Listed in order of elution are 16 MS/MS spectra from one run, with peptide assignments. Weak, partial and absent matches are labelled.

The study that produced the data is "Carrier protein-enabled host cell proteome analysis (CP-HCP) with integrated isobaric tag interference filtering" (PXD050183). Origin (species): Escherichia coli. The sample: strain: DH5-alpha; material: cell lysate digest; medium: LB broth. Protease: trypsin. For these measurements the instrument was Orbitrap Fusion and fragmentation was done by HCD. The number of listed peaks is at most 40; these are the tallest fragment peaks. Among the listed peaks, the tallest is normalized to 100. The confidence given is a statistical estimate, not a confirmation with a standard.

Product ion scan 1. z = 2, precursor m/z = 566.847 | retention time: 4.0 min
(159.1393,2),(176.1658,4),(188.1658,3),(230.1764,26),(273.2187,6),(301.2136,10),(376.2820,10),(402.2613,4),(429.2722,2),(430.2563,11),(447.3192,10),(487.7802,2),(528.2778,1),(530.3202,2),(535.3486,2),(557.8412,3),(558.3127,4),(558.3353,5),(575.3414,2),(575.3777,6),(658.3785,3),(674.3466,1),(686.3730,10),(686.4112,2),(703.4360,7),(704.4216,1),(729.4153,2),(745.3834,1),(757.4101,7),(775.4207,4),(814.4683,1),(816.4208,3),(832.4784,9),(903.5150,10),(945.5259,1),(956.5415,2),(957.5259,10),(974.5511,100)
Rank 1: (tmt)-AAAGEGAK(tmt)
How sure: 0.80
Could also be: (tmt)-AAGAEGAK(tmt) (prob. 0.10)
Annotated peaks under the best match:
- y1, 376.28
- b6, 686.37
- y2, 447.32
- b1, 301.21
- y7, 832.48
- b7, 757.41
- a1, 273.22
- parent-NH3++, 558.34
- a6, 658.38
- parent-H2O++, 557.84
- a7, 729.42
- y7-H2O, 814.47

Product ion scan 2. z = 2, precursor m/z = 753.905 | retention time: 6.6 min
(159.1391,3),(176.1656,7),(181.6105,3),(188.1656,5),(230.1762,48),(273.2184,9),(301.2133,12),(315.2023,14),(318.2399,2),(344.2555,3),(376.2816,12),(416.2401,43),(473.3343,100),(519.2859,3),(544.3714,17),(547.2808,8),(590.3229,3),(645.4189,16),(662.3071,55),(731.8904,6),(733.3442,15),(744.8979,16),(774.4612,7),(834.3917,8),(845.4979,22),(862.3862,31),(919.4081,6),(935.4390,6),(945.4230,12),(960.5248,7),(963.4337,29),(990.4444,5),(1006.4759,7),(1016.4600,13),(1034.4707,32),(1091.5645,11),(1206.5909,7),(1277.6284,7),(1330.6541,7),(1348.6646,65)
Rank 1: (tmt)-ADMDAETAPK(tmt)
How sure: 0.99
Calculated monoisotopic mass: 1505.7801 Da | Protein's organism: Escherichia coli | Residues whose order the peaks leave open: none
Annotated peaks:
- y2, 473.33
- b4, 662.31
- b2, 416.24
- b8, 1034.47
- b6, 862.39
- b7, 963.43
- y6, 845.50
- y3, 544.37
- parent-H2O++, 744.90
- y4, 645.42
- b5, 733.34
- b8-H2O, 1016.46
- y1, 376.28
- b1, 301.21
- b7-H2O, 945.42
- y8, 1091.56
- a1, 273.22
- a6, 834.39
- b3, 547.28
- y5, 774.46
- a8, 1006.48
- y9, 1206.59
- y7, 960.52
- a7, 935.44
- a3, 519.29

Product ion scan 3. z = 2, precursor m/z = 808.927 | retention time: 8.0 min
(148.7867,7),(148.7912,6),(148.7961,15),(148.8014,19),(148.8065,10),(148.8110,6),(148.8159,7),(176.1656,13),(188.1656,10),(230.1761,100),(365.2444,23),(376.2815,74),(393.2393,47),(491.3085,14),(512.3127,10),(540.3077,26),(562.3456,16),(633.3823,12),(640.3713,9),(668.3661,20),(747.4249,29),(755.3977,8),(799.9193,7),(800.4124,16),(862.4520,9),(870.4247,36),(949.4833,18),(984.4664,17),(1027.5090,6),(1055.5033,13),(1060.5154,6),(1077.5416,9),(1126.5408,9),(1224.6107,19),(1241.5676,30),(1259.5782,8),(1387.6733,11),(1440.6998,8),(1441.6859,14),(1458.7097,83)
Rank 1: (tmt)-YFQSDNAADK(tmt)
How sure: 0.99
Calculated monoisotopic mass: 1615.8248 Da | Protein's organism: Escherichia coli | Residues whose order the peaks leave open: none
Annotated peaks:
- y1, 376.28
- b1, 393.24
- b5, 870.42
- b9, 1241.57
- y5, 747.42
- b2, 540.31
- a1, 365.24
- b3, 668.37
- y9, 1224.61
- y7, 949.48
- b6, 984.47
- y3, 562.35
- parent-NH3++, 800.41
- y2, 491.31
- b7, 1055.50
- y4, 633.38
- a2, 512.31
- y8, 1077.54
- a3, 640.37
- y6, 862.45
- b8, 1126.54
- b4, 755.40
- parent-H2O++, 799.92
- a7, 1027.51
- y8-NH3, 1060.52

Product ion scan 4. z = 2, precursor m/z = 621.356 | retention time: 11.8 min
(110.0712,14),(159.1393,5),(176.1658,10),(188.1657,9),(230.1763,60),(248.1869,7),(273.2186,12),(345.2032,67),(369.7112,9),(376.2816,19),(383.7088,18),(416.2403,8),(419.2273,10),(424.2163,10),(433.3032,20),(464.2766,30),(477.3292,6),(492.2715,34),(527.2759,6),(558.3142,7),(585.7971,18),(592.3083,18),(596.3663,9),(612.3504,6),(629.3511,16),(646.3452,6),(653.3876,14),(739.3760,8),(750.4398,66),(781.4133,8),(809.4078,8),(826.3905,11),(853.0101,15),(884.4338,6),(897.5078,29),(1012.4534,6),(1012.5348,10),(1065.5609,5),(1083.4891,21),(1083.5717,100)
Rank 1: (tmt)-DFPGYGK(tmt)
How sure: 0.99
Calculated monoisotopic mass: 1240.6858 Da | Residues whose order the peaks leave open: none
Annotated peaks:
- b1, 345.20
- y5, 750.44
- b2, 492.27
- a2, 464.28
- y6, 897.51
- y2, 433.30
- y1, 376.28
- y4, 653.39
- y3, 596.37
- b5, 809.41
- a5, 781.41
- b4, 646.35
- parent-H2O++, 612.35

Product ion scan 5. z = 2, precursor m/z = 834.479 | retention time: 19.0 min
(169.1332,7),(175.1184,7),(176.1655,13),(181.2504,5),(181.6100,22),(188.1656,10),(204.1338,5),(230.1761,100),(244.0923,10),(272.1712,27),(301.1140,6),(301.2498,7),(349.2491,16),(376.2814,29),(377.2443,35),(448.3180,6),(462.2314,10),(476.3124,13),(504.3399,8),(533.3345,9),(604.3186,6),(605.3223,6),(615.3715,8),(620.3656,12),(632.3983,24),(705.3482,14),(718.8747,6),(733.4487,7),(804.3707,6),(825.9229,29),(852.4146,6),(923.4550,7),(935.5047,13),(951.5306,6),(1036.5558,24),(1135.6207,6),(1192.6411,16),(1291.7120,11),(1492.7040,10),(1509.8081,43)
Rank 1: (tmt)-FVGSLTSDQQK(tmt)
How sure: 0.99
Calculated monoisotopic mass: 1666.9296 Da | Protein's organism: Escherichia coli | Residues whose order the peaks leave open: T6-D8
Annotated peaks:
- b1, 377.24
- y1, 376.28
- b8, 1036.56
- y3, 632.40
- a1, 349.25
- y9, 1192.64
- b2, 476.31
- y6, 935.50
- b4, 620.37
- y10, 1291.71
- b3, 533.33
- y3-NH3, 615.37
- y2, 504.34
- b5, 733.45
- a2, 448.32
- y8, 1135.62

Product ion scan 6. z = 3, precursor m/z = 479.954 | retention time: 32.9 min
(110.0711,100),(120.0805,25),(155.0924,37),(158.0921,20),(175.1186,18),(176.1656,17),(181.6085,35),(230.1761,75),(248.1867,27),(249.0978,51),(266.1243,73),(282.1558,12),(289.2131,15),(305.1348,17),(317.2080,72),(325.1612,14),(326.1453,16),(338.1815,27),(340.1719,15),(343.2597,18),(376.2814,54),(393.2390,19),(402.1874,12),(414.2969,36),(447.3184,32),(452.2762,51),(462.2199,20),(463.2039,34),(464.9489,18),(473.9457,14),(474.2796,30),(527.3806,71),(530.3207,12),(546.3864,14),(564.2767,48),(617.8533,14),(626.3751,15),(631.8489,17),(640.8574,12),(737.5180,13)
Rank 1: (tmt)-LALPLHPEYR
How sure: 0.99
Calculated monoisotopic mass: 1436.8343 Da | Residues whose order the peaks leave open: P4-L5, P7-E8
Annotated peaks:
- Imm-H, 110.07
- b3, 527.38
- y4, 564.28
- b2, 414.30
- parent-NH3+++, 474.28
- y2, 338.18
- y1-NH3, 158.09
- b1, 343.26
- y1, 175.12
- parent-H2O+++, 473.95
- b5, 737.52

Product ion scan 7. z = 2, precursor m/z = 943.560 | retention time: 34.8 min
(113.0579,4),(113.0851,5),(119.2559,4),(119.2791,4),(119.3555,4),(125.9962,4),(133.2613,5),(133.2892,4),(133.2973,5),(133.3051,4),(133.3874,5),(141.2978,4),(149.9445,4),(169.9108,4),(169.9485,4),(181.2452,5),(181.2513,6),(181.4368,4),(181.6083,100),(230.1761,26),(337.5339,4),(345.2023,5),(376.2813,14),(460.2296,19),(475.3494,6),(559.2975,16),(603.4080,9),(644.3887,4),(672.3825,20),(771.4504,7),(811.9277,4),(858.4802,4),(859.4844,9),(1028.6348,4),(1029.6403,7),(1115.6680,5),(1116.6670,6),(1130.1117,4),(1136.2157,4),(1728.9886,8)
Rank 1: (tmt)-DDVIVSPQTVQVK(tmt)
How sure: 0.99
Calculated monoisotopic mass: 1885.0926 Da | Protein's organism: Escherichia coli | Residues whose order the peaks leave open: P7-V10
Annotated peaks:
- b4, 672.38
- b2, 460.23
- b3, 559.30
- y1, 376.28
- y3, 603.41
- b5, 771.45
- y2, 475.35
- y8 iso1, 1116.67
- y8, 1115.67
- b1, 345.20
- b6, 858.48
- y7, 1028.63
- a4, 644.39

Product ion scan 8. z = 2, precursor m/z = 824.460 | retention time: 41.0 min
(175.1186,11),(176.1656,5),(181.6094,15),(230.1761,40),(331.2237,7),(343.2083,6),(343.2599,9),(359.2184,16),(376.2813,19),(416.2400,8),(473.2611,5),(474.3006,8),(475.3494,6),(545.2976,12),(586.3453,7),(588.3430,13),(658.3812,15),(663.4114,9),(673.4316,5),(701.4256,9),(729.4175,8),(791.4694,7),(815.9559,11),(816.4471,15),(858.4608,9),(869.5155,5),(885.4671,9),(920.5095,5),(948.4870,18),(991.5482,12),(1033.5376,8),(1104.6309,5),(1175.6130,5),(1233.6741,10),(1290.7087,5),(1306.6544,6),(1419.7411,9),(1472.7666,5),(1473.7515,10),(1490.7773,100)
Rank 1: (tmt)-GEGLGNQFLTNIR
How sure: 0.90
Calculated monoisotopic mass: 1646.8943 Da | Protein's organism: Escherichia coli | Residues whose order the peaks leave open: G1-E2, G5-Q7, F8-I12
Annotated peaks:
- y10++, 588.34
- parent-NH3++, 815.96
- y1, 175.12
- b7, 885.47
- b2, 416.24
- b4, 586.35
- b3, 473.26
Another precursor seems to contribute: (tmt)-EWLAEQGMVK(tmt)/2 at m/z 824.97, with y1 376.28, y2 475.35, b2 545.30, b3 658.38, y4 663.41, b4 729.42, y5 791.47, b5 858.46, y6 920.51, y7 991.55

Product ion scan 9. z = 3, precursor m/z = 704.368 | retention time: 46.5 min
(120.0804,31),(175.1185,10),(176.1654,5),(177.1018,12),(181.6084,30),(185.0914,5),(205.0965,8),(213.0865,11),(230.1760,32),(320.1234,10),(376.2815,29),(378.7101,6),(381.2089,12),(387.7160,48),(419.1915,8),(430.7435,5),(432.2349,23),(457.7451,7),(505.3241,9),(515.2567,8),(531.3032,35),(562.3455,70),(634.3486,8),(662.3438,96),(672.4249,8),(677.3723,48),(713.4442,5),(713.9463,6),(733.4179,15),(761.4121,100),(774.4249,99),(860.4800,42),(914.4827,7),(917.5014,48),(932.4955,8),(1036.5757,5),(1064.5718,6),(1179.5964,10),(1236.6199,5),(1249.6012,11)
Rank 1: (tmt)-SDVMVVGFDGTPDGEK(tmt)
How sure: 0.99
Calculated monoisotopic mass: 2110.0658 Da | Protein's organism: Escherichia coli | Residues whose order the peaks leave open: S1-D2
Annotated peaks:
- b5, 761.41
- y5, 774.42
- b4, 662.34
- y3, 562.35
- y5++, 387.72
- b7, 917.50
- y4, 677.37
- b6, 860.48
- b3, 531.30
- Imm-F, 120.08
- y1, 376.28
- b2, 432.23
- a5, 733.42
- int(GF-CO), 177.10
- int(PD), 213.09
- b9, 1179.60
- y2, 505.32
- y7, 932.50
- y8-H2O++, 515.26
- int(GF), 205.10
- a4, 634.35
- y7-H2O++, 457.75
- y7-H2O, 914.48
- b8, 1064.57
- y5-H2O++, 378.71
- b10, 1236.62
- a8, 1036.58
- int(PD-CO), 185.09

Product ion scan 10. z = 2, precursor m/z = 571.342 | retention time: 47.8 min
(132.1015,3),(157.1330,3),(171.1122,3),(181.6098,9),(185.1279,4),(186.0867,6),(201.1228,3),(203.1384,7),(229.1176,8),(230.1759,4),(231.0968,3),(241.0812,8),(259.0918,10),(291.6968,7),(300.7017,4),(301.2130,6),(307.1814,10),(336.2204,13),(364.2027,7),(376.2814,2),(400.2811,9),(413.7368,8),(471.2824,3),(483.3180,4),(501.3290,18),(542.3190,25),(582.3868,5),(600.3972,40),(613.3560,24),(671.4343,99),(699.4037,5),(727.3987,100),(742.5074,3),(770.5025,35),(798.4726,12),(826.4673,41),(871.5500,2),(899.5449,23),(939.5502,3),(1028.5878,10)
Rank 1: (tmt)-GPSAANVIAL
How sure: 0.90
Calculated monoisotopic mass: 1140.6706 Da | Protein's organism: Escherichia coli | Residues whose order the peaks leave open: G1-S3
Annotated peaks:
- b6, 727.40
- b7, 826.47
- b4, 542.32
- b5, 613.36
- a7, 798.47
- y2, 203.14
- a6, 699.40
- y2-H2O, 185.13
- b3, 471.28
- y1, 132.10
- b8, 939.55

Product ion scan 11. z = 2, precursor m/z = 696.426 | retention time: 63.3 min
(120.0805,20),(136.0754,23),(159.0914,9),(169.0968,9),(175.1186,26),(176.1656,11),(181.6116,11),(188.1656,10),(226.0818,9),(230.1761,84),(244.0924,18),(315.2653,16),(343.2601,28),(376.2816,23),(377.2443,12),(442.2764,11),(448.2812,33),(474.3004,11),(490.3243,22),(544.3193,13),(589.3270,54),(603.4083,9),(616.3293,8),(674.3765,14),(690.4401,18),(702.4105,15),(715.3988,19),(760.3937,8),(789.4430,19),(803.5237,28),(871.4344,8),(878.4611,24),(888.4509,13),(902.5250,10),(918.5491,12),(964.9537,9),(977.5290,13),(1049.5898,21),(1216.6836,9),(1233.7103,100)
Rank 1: (tmt)-LMDLSINK(tmt)
How sure: 0.99
Calculated monoisotopic mass: 1390.8260 Da | Residues whose order the peaks leave open: none
Annotated peaks:
- b3, 589.33
- y5, 803.52
- b1, 343.26
- y1, 376.28
- y2, 490.32
- y7, 1049.59
- b5, 789.44
- y4, 690.44
- a1, 315.27
- b4, 702.41
- y6, 918.55
- b2, 474.30
- b6, 902.53
- y3, 603.41

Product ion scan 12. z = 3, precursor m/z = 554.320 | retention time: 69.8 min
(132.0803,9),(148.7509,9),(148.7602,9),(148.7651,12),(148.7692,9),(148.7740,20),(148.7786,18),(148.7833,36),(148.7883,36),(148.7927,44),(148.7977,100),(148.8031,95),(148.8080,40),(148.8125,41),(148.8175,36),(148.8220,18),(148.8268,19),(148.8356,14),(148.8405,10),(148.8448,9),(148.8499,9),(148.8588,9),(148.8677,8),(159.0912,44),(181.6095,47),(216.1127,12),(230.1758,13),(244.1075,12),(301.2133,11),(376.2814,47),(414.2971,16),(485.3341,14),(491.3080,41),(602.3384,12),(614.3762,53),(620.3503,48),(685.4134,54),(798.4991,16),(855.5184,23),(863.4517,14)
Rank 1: (tmt)-AIAEALGWEDK(tmt)
How sure: 0.99
Calculated monoisotopic mass: 1659.9238 Da | Protein's organism: Escherichia coli | Residues whose order the peaks leave open: none
Annotated peaks:
- b5, 685.41
- b4, 614.38
- y3, 620.35
- y1, 376.28
- Imm-W, 159.09
- y2, 491.31
- b7, 855.52
- b2, 414.30
- b6, 798.50
- y5, 863.45
- b3, 485.33
- y3-H2O, 602.34
- b1, 301.21

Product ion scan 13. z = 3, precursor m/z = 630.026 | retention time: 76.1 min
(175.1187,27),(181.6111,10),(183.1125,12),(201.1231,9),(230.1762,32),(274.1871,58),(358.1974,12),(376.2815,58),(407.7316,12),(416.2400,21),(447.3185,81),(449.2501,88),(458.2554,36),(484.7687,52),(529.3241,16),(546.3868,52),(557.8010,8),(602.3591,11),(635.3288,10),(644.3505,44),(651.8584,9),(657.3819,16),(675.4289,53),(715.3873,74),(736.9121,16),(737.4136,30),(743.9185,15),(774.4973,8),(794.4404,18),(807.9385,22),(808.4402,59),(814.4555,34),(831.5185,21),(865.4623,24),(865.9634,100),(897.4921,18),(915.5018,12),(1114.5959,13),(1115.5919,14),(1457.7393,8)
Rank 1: (tmt)-DIADAVTAAGVEVAK(tmt)
How sure: 0.90
Calculated monoisotopic mass: 1887.0719 Da | Protein's organism: Escherichia coli | Residues whose order the peaks leave open: D1-A3
Annotated peaks:
- y2, 447.32
- b5, 715.39
- y1, 376.28
- y4, 675.43
- y3, 546.39
- b4, 644.35
- b6, 814.46
- y6, 831.52
- b7-H2O, 897.49
- b3, 529.32
- b10 iso1, 1115.59
- b10, 1114.60
- b7, 915.50
- y5, 774.50

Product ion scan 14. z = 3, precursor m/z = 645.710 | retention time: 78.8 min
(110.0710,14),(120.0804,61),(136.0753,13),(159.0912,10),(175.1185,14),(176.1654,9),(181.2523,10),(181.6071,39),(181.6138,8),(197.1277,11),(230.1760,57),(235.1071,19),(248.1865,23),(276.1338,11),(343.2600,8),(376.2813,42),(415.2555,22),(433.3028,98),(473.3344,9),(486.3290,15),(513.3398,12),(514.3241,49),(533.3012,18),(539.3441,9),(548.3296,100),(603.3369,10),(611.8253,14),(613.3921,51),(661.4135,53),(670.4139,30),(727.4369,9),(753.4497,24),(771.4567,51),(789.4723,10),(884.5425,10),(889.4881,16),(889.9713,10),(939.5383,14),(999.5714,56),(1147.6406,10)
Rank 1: (tmt)-GQVVGTIDFQLNGK(tmt) isolated at M+1
How sure: 0.90
Calculated monoisotopic mass: 1933.1039 Da | Residues whose order the peaks leave open: G1-Q2, F9-N12
Annotated peaks:
- y2, 433.30
- Imm-F, 120.08
- b8, 999.57
- b4, 613.39
- b6, 771.46
- b3, 514.32
- y1, 376.28
- b5, 670.41
- b6-H2O, 753.45
- b2, 415.26
- a3, 486.33
- b7, 884.54

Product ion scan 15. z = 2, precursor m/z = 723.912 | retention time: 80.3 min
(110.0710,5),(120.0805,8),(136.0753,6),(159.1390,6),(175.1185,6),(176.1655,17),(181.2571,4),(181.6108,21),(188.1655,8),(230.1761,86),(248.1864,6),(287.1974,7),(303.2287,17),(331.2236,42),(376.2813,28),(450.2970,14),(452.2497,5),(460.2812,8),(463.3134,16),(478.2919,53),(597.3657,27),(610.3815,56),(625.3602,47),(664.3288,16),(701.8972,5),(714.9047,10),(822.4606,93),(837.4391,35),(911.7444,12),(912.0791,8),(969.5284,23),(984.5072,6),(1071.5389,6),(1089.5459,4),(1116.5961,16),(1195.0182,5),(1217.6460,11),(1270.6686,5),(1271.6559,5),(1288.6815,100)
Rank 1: (tmt)-TFFPDFSK(tmt)
How sure: 0.99
Calculated monoisotopic mass: 1445.7960 Da | Protein's organism: Escherichia coli | Residues whose order the peaks leave open: P4-D5
Annotated peaks:
- y5, 822.46
- y3, 610.38
- b2, 478.29
- b3, 625.36
- b1, 331.22
- b5, 837.44
- y1, 376.28
- a3, 597.37
- y6, 969.53
- a1, 303.23
- y7, 1116.60
- y2, 463.31
- a2, 450.30
- parent-H2O++, 714.90
- Imm-F, 120.08
- b2-H2O, 460.28
- b6, 984.51
- b7, 1071.54

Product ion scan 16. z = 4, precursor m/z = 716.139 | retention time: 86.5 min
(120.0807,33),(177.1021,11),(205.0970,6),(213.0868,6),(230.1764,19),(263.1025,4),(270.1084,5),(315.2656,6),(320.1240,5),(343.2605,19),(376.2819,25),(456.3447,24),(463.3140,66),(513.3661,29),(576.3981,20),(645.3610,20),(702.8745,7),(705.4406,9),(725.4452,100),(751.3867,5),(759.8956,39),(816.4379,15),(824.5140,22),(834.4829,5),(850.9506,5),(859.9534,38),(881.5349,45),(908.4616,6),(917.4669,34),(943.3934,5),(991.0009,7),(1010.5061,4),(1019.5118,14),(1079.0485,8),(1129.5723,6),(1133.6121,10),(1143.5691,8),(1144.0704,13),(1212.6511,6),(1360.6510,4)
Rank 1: (tmt)-LLGPDVGFDSINDRPMAEELSK(tmt)
How sure: 0.99
Calculated monoisotopic mass: 2860.5046 Da | Protein's organism: Escherichia coli | Residues whose order the peaks leave open: P15-A17
Annotated peaks:
- b5, 725.45
- y2, 463.31
- b7, 881.53
- y11++, 759.90
- y13++, 859.95
- y14++, 917.47
- Imm-F, 120.08
- b3, 513.37
- y1, 376.28
- b2, 456.34
- b6, 824.51
- y3, 576.40
- y9++, 645.36
- b1, 343.26
- y12++, 816.44
- y16++, 1019.51
- b19++ iso1, 1144.07
- int(GF-CO), 177.10
- y8, 1133.61
- y4, 705.44
- b18++, 1079.05
- b19++, 1143.57
- y10++, 702.87
- y15++, 991.00
- y14-H2O++, 908.46
- a1, 315.27
- int(GF), 205.10
- int(PD), 213.09
- b10-H2O, 1212.65
- int(GPD), 270.11
- int(GFD), 320.12
- y5, 834.48
- y18+++, 751.39
- y13-H2O++, 850.95
- int(FD), 263.10
- y16-H2O++, 1010.51